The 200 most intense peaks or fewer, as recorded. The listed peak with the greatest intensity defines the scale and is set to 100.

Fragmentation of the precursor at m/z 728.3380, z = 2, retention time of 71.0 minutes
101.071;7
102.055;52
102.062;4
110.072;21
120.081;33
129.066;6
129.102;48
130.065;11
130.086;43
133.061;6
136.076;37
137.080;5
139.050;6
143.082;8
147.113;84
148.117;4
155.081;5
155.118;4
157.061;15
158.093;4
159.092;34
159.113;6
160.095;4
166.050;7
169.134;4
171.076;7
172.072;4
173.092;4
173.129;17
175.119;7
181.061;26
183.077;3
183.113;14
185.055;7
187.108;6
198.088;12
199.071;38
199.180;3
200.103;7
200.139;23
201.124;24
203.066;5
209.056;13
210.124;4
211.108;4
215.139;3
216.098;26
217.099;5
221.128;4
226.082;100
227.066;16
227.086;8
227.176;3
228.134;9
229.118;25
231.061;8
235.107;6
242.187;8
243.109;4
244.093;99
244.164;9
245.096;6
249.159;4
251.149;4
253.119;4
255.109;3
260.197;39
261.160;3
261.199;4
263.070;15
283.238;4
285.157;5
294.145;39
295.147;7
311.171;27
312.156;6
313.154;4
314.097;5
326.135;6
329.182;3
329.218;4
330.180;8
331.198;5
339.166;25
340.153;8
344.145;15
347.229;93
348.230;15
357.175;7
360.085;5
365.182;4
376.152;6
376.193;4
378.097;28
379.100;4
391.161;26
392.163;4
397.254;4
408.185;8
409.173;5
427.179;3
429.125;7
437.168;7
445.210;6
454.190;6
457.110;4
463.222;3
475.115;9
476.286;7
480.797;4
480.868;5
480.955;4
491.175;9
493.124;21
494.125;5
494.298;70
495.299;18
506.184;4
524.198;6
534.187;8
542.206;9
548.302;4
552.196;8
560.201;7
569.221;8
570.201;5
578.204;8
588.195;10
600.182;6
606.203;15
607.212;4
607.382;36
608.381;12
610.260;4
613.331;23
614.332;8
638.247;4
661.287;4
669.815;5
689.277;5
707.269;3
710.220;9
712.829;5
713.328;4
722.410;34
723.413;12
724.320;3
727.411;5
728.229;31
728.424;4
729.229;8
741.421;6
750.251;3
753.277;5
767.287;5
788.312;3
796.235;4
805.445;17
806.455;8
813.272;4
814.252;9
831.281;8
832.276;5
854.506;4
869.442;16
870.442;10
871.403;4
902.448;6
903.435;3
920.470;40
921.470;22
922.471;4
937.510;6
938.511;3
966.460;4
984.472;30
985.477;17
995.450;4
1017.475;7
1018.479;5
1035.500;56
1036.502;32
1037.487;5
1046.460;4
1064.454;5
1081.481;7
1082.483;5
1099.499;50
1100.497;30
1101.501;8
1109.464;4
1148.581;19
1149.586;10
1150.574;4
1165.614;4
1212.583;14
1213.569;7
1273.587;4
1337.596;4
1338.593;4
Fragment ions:
a1: 102.06
imm F: 120.08
y1-H2O: 129.10
y1-NH3: 130.09
y1: 147.11
y1 M+1: 148.12
int. SL-CO: 173.13
int. SL-H2O: 183.11
int. NL-CO: 200.14
int. SL: 201.12
int. DD-CO: 203.07
a2: 216.10
int. FS-H2O: 217.10
b2-H2O: 226.08
b2-NH3: 227.07
b2-H2O M+1: 227.09
int. NL: 228.13
int. LD: 229.12
int. DD: 231.06
int. FS: 235.11
y2-H2O: 242.19
b2: 244.09
b2 M+1: 245.10
y2: 260.20
int. LF: 261.16
y2 M+1: 261.20
int. DM(+15.99): 263.07
a3: 329.18
y3-H2O: 329.22
b3-H2O: 339.17
b3-NH3: 340.15
int. LDD: 344.15
y3: 347.23
y3 M+1: 348.23
b3: 357.18
int. M(+15.99)DL: 376.15
int. DDM(+15.99): 378.10
int. DDM(+15.99) M+1: 379.10
b4-H2O: 454.19
int. DLFS: 463.22
y4-H2O: 476.29
int. DDM(+15.99)D: 493.12
int. DDM(+15.99)D M+1: 494.13
y4: 494.30
y4 M+1: 495.30
b5-H2O: 569.22
b5-NH3: 570.20
y5: 607.38
y5 M+1: 608.38
y6: 722.41
y6 M+1: 723.41
y7-CH4SO: 805.45
y7-CH4SO M+1: 806.46
b7-H2O: 831.28
y7: 869.44
y7 M+1: 870.44
y8-CH4SO: 920.47
y8-CH4SO M+1: 921.47
y8-CH4SO M+2: 922.47
y8-H2O: 966.46
y8: 984.47
y8 M+1: 985.48
y9-CH4SO: 1035.50
y9-CH4SO M+1: 1036.50
y9-H2O: 1081.48
y9-H2O M+1: 1082.48
y9: 1099.50
y9 M+1: 1100.50
y9 M+2: 1101.50
y10-CH4SO: 1148.58
y10-CH4SO M+1: 1149.59
y10: 1212.58
Putative IDs:
#1 ENLDDM(+15.99)DLFSLK, 99%
Modified residues: oxidation on M6 | Elemental formula: C62H98N14O24S | Precursor error: +1.1 ppm | Explained intensity: 62% | Bond coverage: 10 of 11 | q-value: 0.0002 | Species: Drosophila melanogaster | Measured neutral mass: 1454.661 Da | Order not shown by the fragments: E1-N2

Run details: Biological source: Drosophila melanogaster. Cleaved with trypsin. These are HCD spectra acquired on Q Exactive.